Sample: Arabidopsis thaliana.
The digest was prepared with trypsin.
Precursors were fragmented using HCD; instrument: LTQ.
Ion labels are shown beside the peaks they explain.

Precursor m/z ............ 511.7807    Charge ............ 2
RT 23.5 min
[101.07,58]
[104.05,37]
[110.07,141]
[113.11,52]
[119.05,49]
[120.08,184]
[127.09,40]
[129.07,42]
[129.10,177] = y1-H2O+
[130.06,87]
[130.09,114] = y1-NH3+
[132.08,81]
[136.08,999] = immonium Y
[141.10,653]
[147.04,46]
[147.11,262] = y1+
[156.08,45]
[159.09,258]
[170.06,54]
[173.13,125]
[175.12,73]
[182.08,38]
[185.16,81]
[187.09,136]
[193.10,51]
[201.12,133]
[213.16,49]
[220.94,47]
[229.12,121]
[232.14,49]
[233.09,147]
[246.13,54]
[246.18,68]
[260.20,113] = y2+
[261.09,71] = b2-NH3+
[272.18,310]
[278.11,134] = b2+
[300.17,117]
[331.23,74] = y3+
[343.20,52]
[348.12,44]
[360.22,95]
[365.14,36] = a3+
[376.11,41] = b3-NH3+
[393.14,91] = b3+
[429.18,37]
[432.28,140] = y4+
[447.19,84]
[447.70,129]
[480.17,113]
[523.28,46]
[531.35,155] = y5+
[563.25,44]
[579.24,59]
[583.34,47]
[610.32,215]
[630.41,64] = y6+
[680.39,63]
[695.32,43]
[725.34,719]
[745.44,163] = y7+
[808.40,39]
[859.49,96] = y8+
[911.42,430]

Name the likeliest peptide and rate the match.
YNDVVTALK
Certainty: 99%

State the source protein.
Vacuolar protein sorting-associated protein 35A (VPS35A, Q7X659), residues 403 to 411; number of other genes with the same peptide: 4.

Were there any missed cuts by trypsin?
No site was missed.

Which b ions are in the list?
b2 and b3.

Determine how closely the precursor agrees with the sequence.
The calculated value is m/z 511.7795, and the resulting error is +2.4 ppm.